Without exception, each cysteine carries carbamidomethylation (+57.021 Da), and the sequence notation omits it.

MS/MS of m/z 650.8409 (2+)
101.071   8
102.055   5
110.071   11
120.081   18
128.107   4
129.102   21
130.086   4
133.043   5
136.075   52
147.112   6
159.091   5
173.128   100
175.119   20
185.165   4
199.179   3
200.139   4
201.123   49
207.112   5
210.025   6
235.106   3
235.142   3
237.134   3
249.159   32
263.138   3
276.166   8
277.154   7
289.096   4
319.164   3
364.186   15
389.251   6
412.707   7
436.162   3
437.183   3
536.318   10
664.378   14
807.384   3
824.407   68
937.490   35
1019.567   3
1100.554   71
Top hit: TVYICQFLTR
ID confidence: confident, 99%
Alternative assignments: none
Molecular formula: C59H93N15O16S
Calculated monoisotopic mass: 1299.6645 Da
Bonds covered: 8 of 9
Protein's organism: Mus musculus
Measured neutral mass: 1299.667 Da
Order taken from the database: T1-V2
Explained peaks:
101.071   8 imm Q
102.055   5 ?
110.071   11 ?
120.081   18 imm F
128.107   4 ?
129.102   21 ?
130.086   4 ?
133.043   5 imm C(cam)
136.075   52 imm Y
147.112   6 ?
159.091   5 ?
173.128   100 a2
175.119   20 y1
185.165   4 ?
199.179   3 ?
200.139   4 ?
201.123   49 b2
207.112   5 ?
210.025   6 ?
235.106   3 ?
235.142   3 internal VY-CO
237.134   3 ?
249.159   32 internal YI-CO
263.138   3 internal VY
276.166   8 y2
277.154   7 internal YI
289.096   4 internal CQ
319.164   3 ?
364.186   15 b3
389.251   6 y3
412.707   7 y6++
436.162   3 internal CQF
437.183   3 internal YIC
536.318   10 y4
664.378   14 y5
807.384   3 y6-NH3
824.407   68 y6
937.490   35 y7
1019.567   3 ?
1100.554   71 y8

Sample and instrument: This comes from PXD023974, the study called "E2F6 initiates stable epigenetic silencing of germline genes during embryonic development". The sample analysed here came from Mus musculus. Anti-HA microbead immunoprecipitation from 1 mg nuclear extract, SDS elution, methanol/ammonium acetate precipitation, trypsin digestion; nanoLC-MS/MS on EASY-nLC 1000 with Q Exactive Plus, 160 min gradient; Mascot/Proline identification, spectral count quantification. Recorded for this sample: strain: E14TG2a embryonic stem cells; material: nuclear extract; genotype: control (no tagged E2F6); treatment: anti-HA immunoprecipitation. The spectra were recorded on Q Exactive Plus.